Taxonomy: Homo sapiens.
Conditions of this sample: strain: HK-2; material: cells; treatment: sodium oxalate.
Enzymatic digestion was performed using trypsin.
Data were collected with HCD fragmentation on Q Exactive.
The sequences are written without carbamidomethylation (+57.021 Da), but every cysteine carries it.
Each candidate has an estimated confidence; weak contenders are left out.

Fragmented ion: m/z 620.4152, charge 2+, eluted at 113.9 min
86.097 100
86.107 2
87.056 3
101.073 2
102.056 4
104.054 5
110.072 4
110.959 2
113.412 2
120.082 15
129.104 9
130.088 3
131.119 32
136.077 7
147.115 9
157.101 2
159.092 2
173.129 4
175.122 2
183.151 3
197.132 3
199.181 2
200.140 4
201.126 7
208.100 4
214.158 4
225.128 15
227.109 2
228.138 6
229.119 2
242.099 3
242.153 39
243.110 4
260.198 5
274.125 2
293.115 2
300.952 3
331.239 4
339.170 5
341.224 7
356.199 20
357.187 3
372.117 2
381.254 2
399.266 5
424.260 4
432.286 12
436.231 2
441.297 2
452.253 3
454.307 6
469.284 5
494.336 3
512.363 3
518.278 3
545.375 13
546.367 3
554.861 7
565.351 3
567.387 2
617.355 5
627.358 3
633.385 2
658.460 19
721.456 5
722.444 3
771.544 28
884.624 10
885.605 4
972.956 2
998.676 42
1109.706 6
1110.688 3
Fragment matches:
- 147.12: y1
- 260.20: y2
- 331.24: y3
- 432.29: y4
- 545.38: y5
- 658.46: y6
- 771.54: y7
- 884.62: y8
- 998.68: y9
- 242.15: b2
- 356.20: b3
- 469.28: b4
- 129.10: y1-18
- 130.09: y1-17
- 1109.71: y10-17
- 554.86: y10-18^2
- 225.13: b2-17
- 339.17: b3-17
- 452.25: b4-17
- 565.35: b5-17
- 214.16: a2
- 228.14: internal-NL
- 243.11: internal-QN
- 341.22: internal-NLL
- 399.27: internal-ILTA
- 454.31: internal-NLLI
- 86.10: imm(L/I)
- 87.06: imm(N)
- 101.07: imm(Q)
Ranked matches: {"LQNLLILTAIK": "99%"}
Mods: none
Theoretical neutral mass: 1238.7962 Da
Precursor error: +15.8 ppm
Share of listed intensity explained: 69%
Cleavage: one end was not made by the enzyme